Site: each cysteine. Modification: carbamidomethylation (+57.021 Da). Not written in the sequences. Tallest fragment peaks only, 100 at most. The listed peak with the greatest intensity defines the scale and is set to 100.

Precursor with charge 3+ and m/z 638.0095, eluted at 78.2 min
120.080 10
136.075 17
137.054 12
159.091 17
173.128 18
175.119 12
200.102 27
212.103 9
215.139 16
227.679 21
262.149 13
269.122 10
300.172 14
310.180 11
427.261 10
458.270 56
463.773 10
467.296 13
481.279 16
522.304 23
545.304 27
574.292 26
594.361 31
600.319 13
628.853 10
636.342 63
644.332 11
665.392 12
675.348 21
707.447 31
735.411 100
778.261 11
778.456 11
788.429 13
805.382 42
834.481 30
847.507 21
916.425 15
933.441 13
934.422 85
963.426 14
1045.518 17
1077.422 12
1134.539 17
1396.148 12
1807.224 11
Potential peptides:
1. LPNGLVIASLEN(-17.03)YSPVSR (likely, 75%)
2. something else (long shot, 25%)
Fragment ions: 175.119 is y1 | 262.149 is y2 | 458.270 is y4 | 545.304 is y5 | 805.382 is y7 | 934.422 is y8 | 1134.539 is y10 | 600.319 is y17 3+ | 594.361 is b6 | 707.447 is b7 | 916.425 is y8-H2O | 847.507 is b9-H2O | 269.122 is int PNG | 481.279 is int PNGLV | 136.075 is imm(Y)

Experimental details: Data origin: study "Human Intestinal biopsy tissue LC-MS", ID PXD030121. The sample is from Homo sapiens. Sample details: material: colon biopsy tissue; clinical group: severe ulcerative colitis; treatment: none (no infliximab history). Proteins were proteolysed with trypsin. Instrument used: Orbitrap Exploris 480. Fragmentation used: HCD.